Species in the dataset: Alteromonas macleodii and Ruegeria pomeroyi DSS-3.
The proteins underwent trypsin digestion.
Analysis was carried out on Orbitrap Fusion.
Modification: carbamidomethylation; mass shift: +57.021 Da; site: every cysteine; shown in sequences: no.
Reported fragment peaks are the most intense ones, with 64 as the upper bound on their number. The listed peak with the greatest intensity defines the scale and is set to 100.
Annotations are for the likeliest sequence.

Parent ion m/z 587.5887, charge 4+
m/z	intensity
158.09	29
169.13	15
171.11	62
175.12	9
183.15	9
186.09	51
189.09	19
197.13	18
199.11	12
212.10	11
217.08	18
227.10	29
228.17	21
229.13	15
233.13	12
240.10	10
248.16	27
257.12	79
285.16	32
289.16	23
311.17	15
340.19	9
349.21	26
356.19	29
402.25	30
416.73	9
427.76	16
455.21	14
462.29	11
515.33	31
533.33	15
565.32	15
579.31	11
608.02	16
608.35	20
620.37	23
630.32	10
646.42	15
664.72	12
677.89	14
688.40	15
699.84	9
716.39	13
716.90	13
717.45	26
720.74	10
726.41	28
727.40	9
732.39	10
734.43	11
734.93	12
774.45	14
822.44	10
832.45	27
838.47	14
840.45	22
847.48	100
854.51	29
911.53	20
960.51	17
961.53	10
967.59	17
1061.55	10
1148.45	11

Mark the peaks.
248.16 = y2 +TK, 349.21 = y3 +T, 462.29 = y4 +L, 533.33 = y5 +A, 717.45 = y7 +AL, 854.51 = y8 +H, 427.76 = y8 2+, 967.59 = y9 +L, 620.37 = y12 2+ +SGK, 677.89 = y13 2+ +D, 734.43 = y14 2+ +I, 847.48 = y16 2+ +PE, 565.32 = y16 3+, 911.53 = y17 2+ +K, 608.02 = y17 3+, 664.72 = y19 3+ +AV, 688.40 = y20 3+ +A, 726.41 = y21 3+ +N, 171.11 = b2 +AV, 285.16 = b3 +N, 356.19 = b4 +A, 838.47 = y16-H2O 2+, 158.09 = int. NA-CO, 186.09 = int. NA, 199.11 = int. PE-CO, 227.10 = int. PE, 228.17 = int. VK, 257.12 = int. NAA, 340.19 = int. PEI, 455.21 = int. PEID, 608.35 = y17 3+ 13C, 734.93 = y14 2+ 13C

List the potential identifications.
AVNAAVKPEIDSGKLHALALTTK
ID confidence: 99%
Apparently also in the isolation window: GMDKLSGGDGDDVLLGGR, 3+, precursor 587.95. Ions: 175.12 = y1, 289.16 = y3, 402.25 = y4, 515.33 = y5, 1148.45 = b12